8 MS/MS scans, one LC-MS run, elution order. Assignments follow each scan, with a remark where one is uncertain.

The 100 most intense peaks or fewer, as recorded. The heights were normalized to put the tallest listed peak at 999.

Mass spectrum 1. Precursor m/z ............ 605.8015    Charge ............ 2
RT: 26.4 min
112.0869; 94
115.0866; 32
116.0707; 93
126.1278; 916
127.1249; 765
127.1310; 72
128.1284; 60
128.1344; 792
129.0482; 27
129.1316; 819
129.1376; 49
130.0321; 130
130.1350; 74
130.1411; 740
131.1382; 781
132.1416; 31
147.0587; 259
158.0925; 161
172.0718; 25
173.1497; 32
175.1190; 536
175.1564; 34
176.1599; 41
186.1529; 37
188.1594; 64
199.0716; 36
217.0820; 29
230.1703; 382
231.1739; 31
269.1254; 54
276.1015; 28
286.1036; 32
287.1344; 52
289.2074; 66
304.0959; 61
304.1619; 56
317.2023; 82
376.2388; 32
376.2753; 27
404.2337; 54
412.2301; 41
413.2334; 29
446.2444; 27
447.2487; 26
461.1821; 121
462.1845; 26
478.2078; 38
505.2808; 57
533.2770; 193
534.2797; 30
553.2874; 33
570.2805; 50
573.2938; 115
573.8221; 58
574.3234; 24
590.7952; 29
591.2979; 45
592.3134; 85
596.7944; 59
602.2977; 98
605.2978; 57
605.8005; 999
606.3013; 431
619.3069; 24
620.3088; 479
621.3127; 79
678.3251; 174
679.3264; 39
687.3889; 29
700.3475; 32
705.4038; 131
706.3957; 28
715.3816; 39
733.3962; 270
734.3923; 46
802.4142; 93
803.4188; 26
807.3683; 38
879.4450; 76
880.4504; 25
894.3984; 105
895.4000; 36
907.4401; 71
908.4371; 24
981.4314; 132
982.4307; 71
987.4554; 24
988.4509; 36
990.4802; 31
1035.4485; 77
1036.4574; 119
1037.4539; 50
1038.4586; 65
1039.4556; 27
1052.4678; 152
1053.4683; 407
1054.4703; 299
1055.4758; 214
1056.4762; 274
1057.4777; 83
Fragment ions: 605.80 precursor^2, 126.13 reporter ion, 129.13 reporter ion, 128.13 reporter ion, 131.14 reporter ion, 127.12 reporter ion, 130.14 reporter ion, 175.12 y1, 620.31 b4, 606.30 precursor^2 isotope, 230.17 cleaved tag, 733.40 b5, 533.28 b3, 678.33 y5, 158.09 y1-NH3, 461.18 y3-NH3, 894.40 y7, 602.30 b4-H2O, 112.09 imm R-NH3, 592.31 a4, 317.20 b1, 621.31 b4 isotope, 879.45 a6, 130.14 reporter ion, 127.13 reporter ion, 907.44 b6, 289.21 a1, 304.10 C[+71.0371]E internal, 128.13 reporter ion, 596.79 precursor-H2O^2, 505.28 a3, 304.16 y2, 404.23 b2, 287.13 y2-NH3, 129.14 reporter ion, 591.30 y4, 715.38 b5-H2O, 679.33 y5 isotope, 478.21 y3, 807.37 y6, 199.07 SE-H2O internal, 895.40 y7 isotope, 376.24 a2, 132.14 reporter ion isotope, 231.17 cleaved tag isotope, 534.28 b3 isotope, 217.08 SE internal, 276.10 C[+71.0371]E-CO internal, 462.18 y3-NH3 isotope, 880.45 a6 isotope, 908.44 b6 isotope
Peptide matches:
1) [+229.1629]-SSESLC[+71.0371]ER, probability 0.90
Organism: Homo sapiens

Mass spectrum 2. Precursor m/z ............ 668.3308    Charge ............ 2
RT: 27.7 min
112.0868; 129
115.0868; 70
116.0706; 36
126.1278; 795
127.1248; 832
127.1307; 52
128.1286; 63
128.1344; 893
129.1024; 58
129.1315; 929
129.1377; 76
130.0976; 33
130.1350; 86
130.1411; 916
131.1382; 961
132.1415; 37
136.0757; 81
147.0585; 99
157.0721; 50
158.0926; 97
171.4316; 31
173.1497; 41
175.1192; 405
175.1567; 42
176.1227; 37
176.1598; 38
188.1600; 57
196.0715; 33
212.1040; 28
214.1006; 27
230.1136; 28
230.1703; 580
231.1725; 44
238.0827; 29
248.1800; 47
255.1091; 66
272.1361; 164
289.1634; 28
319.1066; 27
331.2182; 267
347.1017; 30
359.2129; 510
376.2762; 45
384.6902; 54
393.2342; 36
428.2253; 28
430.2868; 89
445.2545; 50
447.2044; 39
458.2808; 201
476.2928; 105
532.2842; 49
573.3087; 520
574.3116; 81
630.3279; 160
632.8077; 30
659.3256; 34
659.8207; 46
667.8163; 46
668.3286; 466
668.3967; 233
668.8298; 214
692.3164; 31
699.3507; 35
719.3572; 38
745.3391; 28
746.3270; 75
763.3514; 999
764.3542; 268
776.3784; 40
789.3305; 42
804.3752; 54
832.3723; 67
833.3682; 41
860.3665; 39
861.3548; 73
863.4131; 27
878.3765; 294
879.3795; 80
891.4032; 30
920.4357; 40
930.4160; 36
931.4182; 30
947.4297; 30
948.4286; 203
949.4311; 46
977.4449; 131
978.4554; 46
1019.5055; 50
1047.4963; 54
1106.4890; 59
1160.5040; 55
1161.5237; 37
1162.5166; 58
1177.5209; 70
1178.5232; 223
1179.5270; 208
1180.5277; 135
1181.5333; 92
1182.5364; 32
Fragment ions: 763.35 y7, 131.14 reporter ion, 129.13 reporter ion, 130.14 reporter ion, 128.13 reporter ion, 127.12 reporter ion, 126.13 reporter ion, 230.17 cleaved tag, 573.31 b3, 359.21 b1, 668.33 precursor^2, 175.12 y1, 878.38 y8, 764.35 y7 isotope, 331.22 a1, 668.83 precursor^2 isotope, 948.43 b7, 458.28 b2, 272.14 y2-NH3, 630.33 b4, 977.44 y9, 112.09 imm R-NH3, 158.09 y1-NH3, 430.29 a2, 130.14 reporter ion, 574.31 b3 isotope, 879.38 y8 isotope, 129.14 reporter ion, 746.33 y7-NH3, 861.35 y8-NH3, 128.13 reporter ion, 804.38 b5, 1047.50 b8, 127.13 reporter ion, 445.25 y4, 1019.51 a8, 532.28 y5, 949.43 b7 isotope, 978.46 y9 isotope, 659.82 precursor-NH3^2, 231.17 cleaved tag isotope, 920.44 a7, 776.38 a5, 860.37 y8-H2O, 176.12 y1 isotope, 132.14 reporter ion isotope, 930.42 b7-H2O, 659.33 precursor-H2O^2, 891.40 b6, 931.42 b7-H2O isotope, 347.10 N[+0.9840]GC[+71.0371] internal, 428.23 y4-NH3, 289.16 y2, 745.34 y7-H2O, 863.41 a6, 319.11 GC[+71.0371]S internal
Peptide matches:
1) [+229.1629]-EVN[+0.9840]GC[+71.0371]SGVNR, probability 0.90
Organism: Homo sapiens

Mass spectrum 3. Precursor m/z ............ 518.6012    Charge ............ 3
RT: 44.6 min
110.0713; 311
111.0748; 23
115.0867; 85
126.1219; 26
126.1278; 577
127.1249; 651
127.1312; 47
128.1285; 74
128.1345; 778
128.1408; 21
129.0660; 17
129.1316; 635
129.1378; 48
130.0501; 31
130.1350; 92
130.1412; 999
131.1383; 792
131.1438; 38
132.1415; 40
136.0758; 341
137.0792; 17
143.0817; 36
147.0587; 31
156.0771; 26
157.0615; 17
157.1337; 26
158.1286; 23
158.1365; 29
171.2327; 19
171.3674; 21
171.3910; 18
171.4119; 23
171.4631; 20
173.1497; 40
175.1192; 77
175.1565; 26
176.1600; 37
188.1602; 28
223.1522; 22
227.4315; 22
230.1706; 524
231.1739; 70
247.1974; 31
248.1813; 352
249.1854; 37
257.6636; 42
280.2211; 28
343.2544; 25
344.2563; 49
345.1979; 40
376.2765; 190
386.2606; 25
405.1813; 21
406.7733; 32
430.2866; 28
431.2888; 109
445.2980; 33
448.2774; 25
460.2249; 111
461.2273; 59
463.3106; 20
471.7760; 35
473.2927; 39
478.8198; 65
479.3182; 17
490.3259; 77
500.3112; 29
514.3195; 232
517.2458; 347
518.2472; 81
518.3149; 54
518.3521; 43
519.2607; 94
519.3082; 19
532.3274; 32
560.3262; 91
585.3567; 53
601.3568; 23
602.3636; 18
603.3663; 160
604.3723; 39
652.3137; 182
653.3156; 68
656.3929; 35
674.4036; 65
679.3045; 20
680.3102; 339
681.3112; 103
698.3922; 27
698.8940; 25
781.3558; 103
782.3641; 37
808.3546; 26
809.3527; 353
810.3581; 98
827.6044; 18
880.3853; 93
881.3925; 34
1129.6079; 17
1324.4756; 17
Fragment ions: 130.14 reporter ion, 131.14 reporter ion, 128.13 reporter ion, 127.12 reporter ion, 129.13 reporter ion, 126.13 reporter ion, 230.17 cleaved tag, 809.35 b5, 136.08 imm Y, 680.31 b4, 514.32 y3-H2O, 376.28 y1, 652.31 a4, 603.37 y4, 460.22 b2, 781.36 a5, 681.31 b4 isotope, 810.36 b5 isotope, 880.39 b6, 130.14 reporter ion, 115.09 AA-CO internal, 128.13 reporter ion, 231.17 cleaved tag isotope, 653.32 a4 isotope, 674.40 y5, 461.23 b2 isotope, 585.36 y4-H2O, 129.14 reporter ion, 127.13 reporter ion, 257.66 y3-H2O^2, 345.20 b1, 132.14 reporter ion isotope, 604.37 y4 isotope, 131.14 reporter ion, 782.36 a5 isotope, 143.08 AA internal, 656.39 y5-H2O, 881.39 b6 isotope, 445.30 y2, 532.33 y3, 126.12 reporter ion, 223.15 y2^2, 128.14 reporter ion, 137.08 imm Y isotope, 157.06 SS[-18.0106] internal, 129.07 SS[-18.0106]-CO internal
Peptide matches:
1) [+229.1629]-DDGYEAAASS[-18.0106]K[+229.1629], probability 0.55
2) [+229.1629]-DDGYEAAAS[-18.0106]SK[+229.1629], probability 0.35
The site of the modification is ambiguous.
Organism: Homo sapiens

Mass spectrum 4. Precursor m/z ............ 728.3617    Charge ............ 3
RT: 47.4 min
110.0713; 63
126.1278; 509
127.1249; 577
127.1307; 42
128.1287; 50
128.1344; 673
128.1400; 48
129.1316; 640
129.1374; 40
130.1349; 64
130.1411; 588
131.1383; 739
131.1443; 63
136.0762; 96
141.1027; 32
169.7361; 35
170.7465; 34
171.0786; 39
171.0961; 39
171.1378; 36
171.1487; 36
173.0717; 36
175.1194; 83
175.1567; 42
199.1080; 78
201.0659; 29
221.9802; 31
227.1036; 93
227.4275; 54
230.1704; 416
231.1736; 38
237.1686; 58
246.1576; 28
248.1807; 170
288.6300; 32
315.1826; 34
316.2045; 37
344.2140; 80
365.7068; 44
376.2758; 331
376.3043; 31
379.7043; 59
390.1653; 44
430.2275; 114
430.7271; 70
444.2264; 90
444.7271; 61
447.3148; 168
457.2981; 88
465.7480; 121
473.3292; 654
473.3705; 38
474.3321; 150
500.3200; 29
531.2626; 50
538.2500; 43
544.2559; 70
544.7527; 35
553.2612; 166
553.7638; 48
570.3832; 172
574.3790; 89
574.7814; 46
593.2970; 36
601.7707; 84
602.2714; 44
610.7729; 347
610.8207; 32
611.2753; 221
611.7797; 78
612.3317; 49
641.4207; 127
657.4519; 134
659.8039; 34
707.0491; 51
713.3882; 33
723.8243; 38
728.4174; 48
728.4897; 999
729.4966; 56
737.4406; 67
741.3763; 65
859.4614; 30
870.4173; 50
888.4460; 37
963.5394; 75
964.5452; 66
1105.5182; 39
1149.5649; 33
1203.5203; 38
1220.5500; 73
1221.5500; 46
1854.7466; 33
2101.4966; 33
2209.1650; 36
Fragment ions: 131.14 reporter ion, 128.13 reporter ion, 473.33 y2, 129.13 reporter ion, 130.14 reporter ion, 127.12 reporter ion, 126.13 reporter ion, 230.17 cleaved tag, 610.77 b7^2, 376.28 y1, 611.28 b7^2 isotope, 553.26 b6^2, 474.33 y2 isotope, 136.08 imm Y, 227.10 PE internal, 444.23 b5^2, 574.38 y3, 601.77 b7-H2O^2, 344.21 b1, 611.78 b7^2 2nd isotope, 199.11 TP internal, 963.54 y6, 1220.55 b7, 544.26 b6-H2O^2, 737.44 y4, 964.55 y6 isotope, 741.38 b4-NH3, 130.13 reporter ion, 131.14 reporter ion, 444.73 b5^2 isotope, 379.70 b4^2, 237.17 y2^2, 128.13 reporter ion, 870.42 b5-NH3, 612.33 b3-NH3, 553.76 b6^2 isotope, 128.14 reporter ion, 1221.55 b7 isotope, 602.27 b7-H2O^2 isotope, 390.17 PEY internal, 127.13 reporter ion, 129.14 reporter ion, 1105.52 b6, 723.82 b9^2, 1203.52 b7-NH3, 231.17 cleaved tag isotope, 544.75 b6-H2O^2 isotope, 315.18 b3^2, 500.32 b2
Peptide matches:
1) [+229.1629]-NREEEW[+31.9898]DPEYTPK[+229.1629], probability 0.90
Mods: a TMT 6/10/11-plex tag on the N-terminus, dioxidation on W6 and a TMT 6/10/11-plex tag on K13 | Formula: C90[13C]8H145N21[15N]2O33 | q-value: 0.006 | Organism: Homo sapiens

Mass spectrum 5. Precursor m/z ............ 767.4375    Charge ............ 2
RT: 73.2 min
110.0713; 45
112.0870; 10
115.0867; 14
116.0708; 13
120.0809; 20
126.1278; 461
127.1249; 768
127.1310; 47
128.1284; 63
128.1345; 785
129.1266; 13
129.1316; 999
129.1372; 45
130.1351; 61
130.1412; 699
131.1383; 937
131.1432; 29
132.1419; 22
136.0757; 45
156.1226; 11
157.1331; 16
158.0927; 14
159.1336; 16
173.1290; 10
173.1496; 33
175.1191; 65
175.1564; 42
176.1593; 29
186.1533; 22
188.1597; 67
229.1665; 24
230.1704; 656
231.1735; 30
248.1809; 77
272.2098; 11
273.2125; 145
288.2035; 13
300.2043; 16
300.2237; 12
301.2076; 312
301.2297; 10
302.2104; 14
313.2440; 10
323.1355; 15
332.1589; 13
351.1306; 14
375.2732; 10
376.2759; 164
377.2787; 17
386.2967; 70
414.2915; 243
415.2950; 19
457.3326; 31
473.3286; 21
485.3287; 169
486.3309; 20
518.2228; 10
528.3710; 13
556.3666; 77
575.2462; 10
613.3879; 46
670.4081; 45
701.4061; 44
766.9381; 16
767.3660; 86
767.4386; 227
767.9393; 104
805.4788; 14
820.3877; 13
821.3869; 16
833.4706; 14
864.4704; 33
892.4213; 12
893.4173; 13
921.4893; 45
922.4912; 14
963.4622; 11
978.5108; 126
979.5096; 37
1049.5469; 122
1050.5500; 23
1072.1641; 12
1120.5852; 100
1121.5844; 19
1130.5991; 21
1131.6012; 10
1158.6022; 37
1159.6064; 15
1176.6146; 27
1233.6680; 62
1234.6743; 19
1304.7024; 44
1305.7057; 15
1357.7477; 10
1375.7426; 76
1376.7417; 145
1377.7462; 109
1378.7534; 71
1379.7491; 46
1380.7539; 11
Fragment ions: 129.13 reporter ion, 131.14 reporter ion, 128.13 reporter ion, 127.12 reporter ion, 130.14 reporter ion, 230.17 cleaved tag, 126.13 reporter ion, 301.21 b1, 414.29 b2, 767.44 precursor^2, 485.33 b3, 376.28 y1, 273.21 a1, 978.51 y7, 1049.55 y8, 767.94 precursor^2 isotope, 1120.59 y9, 556.37 b4, 386.30 a2, 128.13 reporter ion, 1233.67 y10, 130.14 reporter ion, 127.13 reporter ion, 613.39 b5, 670.41 b6, 129.14 reporter ion, 136.08 imm Y, 921.49 y6, 701.41 y4, 1158.60 b10, 979.51 y7 isotope, 864.47 y5, 457.33 a3, 231.17 cleaved tag isotope, 131.14 reporter ion, 1050.55 y8 isotope, 132.14 reporter ion isotope, 1130.60 a10, 486.33 b3 isotope, 1121.58 y9 isotope, 1234.67 y10 isotope, 415.30 b2 isotope, 377.28 y1 isotope, 1159.61 b10 isotope, 833.47 b7, 805.48 a7, 302.21 b1 isotope, 922.49 y6 isotope, 528.37 a4, 129.13 reporter ion, 1131.60 a10 isotope
Peptide matches:
1) [+229.1629]-ALAAGGYD[-18.0106]VEK[+229.1629], probability 0.60
2) [+229.1629]-ALAAGGYDVE[-18.0106]K[+229.1629], probability 0.30
The site of the modification is ambiguous.
Organism: Homo sapiens

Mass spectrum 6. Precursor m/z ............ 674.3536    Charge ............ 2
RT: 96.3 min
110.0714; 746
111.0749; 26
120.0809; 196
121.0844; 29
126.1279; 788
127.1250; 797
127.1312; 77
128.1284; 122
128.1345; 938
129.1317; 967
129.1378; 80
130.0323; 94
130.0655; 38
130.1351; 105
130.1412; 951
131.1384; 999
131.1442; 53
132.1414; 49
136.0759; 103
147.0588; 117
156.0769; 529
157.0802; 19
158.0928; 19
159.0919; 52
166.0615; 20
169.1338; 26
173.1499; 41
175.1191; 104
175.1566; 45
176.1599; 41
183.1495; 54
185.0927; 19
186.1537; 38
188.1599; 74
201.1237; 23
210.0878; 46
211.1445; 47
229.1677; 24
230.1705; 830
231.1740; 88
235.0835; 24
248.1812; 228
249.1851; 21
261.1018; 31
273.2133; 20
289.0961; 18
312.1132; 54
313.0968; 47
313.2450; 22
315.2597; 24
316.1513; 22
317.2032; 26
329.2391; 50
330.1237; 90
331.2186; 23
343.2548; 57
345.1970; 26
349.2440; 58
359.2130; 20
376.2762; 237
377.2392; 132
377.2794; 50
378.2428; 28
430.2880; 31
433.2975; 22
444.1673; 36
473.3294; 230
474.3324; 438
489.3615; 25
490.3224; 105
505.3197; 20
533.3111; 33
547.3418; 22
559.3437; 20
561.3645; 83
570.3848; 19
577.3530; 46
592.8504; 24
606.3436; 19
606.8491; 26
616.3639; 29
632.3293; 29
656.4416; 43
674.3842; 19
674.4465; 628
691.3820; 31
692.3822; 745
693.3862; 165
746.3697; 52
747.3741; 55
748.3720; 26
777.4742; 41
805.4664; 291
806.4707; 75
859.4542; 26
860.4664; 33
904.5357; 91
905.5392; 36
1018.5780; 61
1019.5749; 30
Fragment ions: 131.14 reporter ion, 129.13 reporter ion, 130.14 reporter ion, 128.13 reporter ion, 230.17 cleaved tag, 127.13 reporter ion, 126.13 reporter ion, 110.07 imm H, 692.38 b4, 156.08 y1, 805.47 b5, 120.08 imm F, 693.39 b4 isotope, 377.24 b1, 128.13 reporter ion, 130.14 reporter ion, 490.32 b2, 904.54 b6, 330.12 y2, 231.17 cleaved tag isotope, 129.14 reporter ion, 127.13 reporter ion, 806.47 b5 isotope, 1018.58 b7, 349.24 a1, 312.11 y2-H2O, 131.14 reporter ion, 132.14 reporter ion isotope, 577.35 b3, 777.47 a5, 444.17 y3, 905.54 b6 isotope, 261.10 NC[+71.0371]-CO internal, 1019.57 b7 isotope, 121.08 imm F isotope, 378.24 b1 isotope, 111.07 imm H isotope, 201.12 LS internal, 316.15 LSD internal, 559.34 b3-H2O, 157.08 y1 isotope, 289.10 NC[+71.0371] internal
Peptide matches:
1) [+229.1629]-FLSDLVNC[+71.0371]H, probability 0.90
Organism: Homo sapiens

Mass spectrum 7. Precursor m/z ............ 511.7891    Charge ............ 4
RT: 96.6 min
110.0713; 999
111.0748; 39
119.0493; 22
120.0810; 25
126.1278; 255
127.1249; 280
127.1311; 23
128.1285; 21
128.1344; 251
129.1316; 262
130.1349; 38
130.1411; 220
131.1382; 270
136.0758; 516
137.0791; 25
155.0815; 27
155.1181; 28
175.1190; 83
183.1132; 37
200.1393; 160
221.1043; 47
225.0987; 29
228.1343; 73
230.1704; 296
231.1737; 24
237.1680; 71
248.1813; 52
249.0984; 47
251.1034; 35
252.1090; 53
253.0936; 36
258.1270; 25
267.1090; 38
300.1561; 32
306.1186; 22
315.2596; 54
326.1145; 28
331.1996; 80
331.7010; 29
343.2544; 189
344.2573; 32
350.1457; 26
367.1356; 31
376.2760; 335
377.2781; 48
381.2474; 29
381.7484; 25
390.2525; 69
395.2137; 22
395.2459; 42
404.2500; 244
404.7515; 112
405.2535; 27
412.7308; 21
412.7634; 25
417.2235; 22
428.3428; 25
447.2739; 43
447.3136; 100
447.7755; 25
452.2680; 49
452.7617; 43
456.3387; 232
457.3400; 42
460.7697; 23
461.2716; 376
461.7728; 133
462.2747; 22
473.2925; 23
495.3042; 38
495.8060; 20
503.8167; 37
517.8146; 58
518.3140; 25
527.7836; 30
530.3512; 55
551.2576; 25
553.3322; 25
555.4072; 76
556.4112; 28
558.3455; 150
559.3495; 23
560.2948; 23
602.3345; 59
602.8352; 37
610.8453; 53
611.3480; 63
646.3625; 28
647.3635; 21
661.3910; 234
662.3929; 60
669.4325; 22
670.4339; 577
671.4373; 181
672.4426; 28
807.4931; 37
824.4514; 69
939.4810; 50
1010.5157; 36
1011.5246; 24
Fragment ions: 110.07 imm H, 670.43 b4, 136.08 imm Y, 461.27 b6^2, 376.28 y1, 230.17 cleaved tag, 127.12 reporter ion, 131.14 reporter ion, 129.13 reporter ion, 126.13 reporter ion, 128.13 reporter ion, 404.25 b5^2, 661.39 y4, 456.34 b2, 130.14 reporter ion, 343.25 b1, 671.44 b4 isotope, 200.14 NI-CO internal, 461.77 b6^2 isotope, 404.75 b5^2 isotope, 447.31 y2, 331.20 y4^2, 555.41 b3, 228.13 NI internal, 824.45 y5, 611.35 b9^2 isotope, 662.39 y4 isotope, 602.33 b9-NH3^2, 517.81 b7^2, 530.35 y3, 315.26 a1, 610.85 b9^2, 252.11 HN internal, 939.48 y6, 452.27 b6-H2O^2, 377.28 y1 isotope, 452.76 b6-NH3^2, 395.25 b5-H2O^2, 457.34 b2 isotope, 111.07 imm H isotope, 130.13 reporter ion, 807.49 b5, 602.84 b9-NH3^2 isotope, 253.09 DH internal, 1010.52 y7, 344.26 b1 isotope, 300.16 IAD internal, 367.14 DHN internal, 331.70 y4^2 isotope, 225.10 DH-CO internal, 556.41 b3 isotope, 672.44 b4 2nd isotope, 155.08 T[-18.0106]A internal, 405.25 b5^2 2nd isotope, 137.08 imm Y isotope, 553.33 b8^2, 428.34 a2, 518.31 b7^2 isotope, 231.17 cleaved tag isotope, 1011.52 y7 isotope, 127.13 reporter ion, 462.27 b6^2 2nd isotope, 128.13 reporter ion, 412.73 y5^2
Peptide matches:
1) [+229.1629]-LIVDHNIADYMT[-18.0106]AK[+229.1629], probability 0.90
Mods: a TMT 6/10/11-plex tag on the N-terminus, dehydration on T12 and a TMT 6/10/11-plex tag on K14 | Formula: C87[13C]8H152N20[15N]2O25S | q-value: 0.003 | Organism: Homo sapiens

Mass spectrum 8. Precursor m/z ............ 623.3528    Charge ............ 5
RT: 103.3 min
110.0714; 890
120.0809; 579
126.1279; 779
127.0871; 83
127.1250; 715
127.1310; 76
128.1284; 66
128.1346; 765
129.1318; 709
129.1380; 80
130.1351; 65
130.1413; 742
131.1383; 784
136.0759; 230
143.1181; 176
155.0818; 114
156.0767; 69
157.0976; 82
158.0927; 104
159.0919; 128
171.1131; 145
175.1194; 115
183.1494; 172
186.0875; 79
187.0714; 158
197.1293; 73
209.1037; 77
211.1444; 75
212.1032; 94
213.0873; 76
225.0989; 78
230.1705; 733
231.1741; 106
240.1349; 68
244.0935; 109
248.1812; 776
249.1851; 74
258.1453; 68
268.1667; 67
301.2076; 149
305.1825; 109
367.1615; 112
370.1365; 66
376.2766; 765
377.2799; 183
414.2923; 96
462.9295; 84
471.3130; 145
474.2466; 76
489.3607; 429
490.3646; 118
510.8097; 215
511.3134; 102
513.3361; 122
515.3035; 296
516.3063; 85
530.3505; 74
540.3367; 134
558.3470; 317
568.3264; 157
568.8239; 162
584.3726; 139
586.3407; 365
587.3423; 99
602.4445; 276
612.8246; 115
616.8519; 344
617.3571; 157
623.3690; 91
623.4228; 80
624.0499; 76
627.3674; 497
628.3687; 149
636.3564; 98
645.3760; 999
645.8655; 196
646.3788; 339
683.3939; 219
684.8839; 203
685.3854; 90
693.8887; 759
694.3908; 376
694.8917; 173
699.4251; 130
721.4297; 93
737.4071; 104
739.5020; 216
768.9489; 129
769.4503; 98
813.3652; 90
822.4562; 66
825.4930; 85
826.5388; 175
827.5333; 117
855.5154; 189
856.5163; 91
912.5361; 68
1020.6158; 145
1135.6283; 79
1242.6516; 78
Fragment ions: 645.38 b5, 110.07 imm H, 131.14 reporter ion, 126.13 reporter ion, 128.13 reporter ion, 376.28 y1, 693.89 y11^2, 130.14 reporter ion, 230.17 cleaved tag, 127.13 reporter ion, 129.13 reporter ion, 627.37 b5-H2O, 489.36 y2, 694.39 y11^2 isotope, 586.34 y15^3, 616.85 y9^2, 646.38 b5 isotope, 558.35 b4, 602.44 y3, 739.50 y4, 510.81 y7^2, 684.88 y11-H2O^2, 855.52 b7, 377.28 y1 isotope, 143.12 IG-CO internal, 826.54 y5, 694.89 y11^2 2nd isotope, 183.15 PL-CO internal, 568.82 y8^2 isotope, 187.07 GE internal, 617.36 y9^2 isotope, 568.33 y8^2, 301.21 b1, 628.37 b5-H2O isotope, 1020.62 y7, 471.31 b3, 171.11 IG internal, 540.34 b4-H2O, 490.36 y2 isotope, 155.08 PG internal, 367.16 PGPN[+0.9840] internal, 244.09 GEG internal, 231.17 cleaved tag isotope, 737.41 y12^2, 511.31 y7^2 isotope, 636.36 y10-H2O^2, 414.29 b2, 856.52 b7 isotope, 685.39 y11-H2O^2 isotope, 462.93 y11^3, 127.09 PG-CO internal, 129.14 reporter ion, 225.10 HS internal, 1242.65 b12, 213.09 PN[+0.9840] internal, 127.13 reporter ion, 211.14 PL internal, 530.35 a4, 258.15 IGS internal, 912.54 b8, 240.13 IGS-H2O internal, 268.17 PLG internal, 822.46 y14^2, 128.13 reporter ion, 130.14 reporter ion
Peptide matches:
1) [+229.1629]-AIGSSPLGSGEGLLGLSPGPN[+0.9840]GHSHLLK[+229.1629] with an M+1 precursor, probability 0.90
Mods: a TMT 6/10/11-plex tag on the N-terminus, deamidation on N21 and a TMT 6/10/11-plex tag on K28 | Formula: C132[13C]8H229N35[15N]2O42 | Organism: Homo sapiens

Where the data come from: The analysed material came from Homo sapiens. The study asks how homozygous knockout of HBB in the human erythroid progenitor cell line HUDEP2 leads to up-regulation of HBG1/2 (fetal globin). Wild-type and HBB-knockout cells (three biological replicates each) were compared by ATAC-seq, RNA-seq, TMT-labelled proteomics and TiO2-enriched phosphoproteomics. Conditions of this sample: strain: HUDEP2; material: cells; mixed conditions: wild type and HBB knockout. Digestion was done with trypsin. The instrument was LTQ Orbitrap, and the fragmentation method was HCD.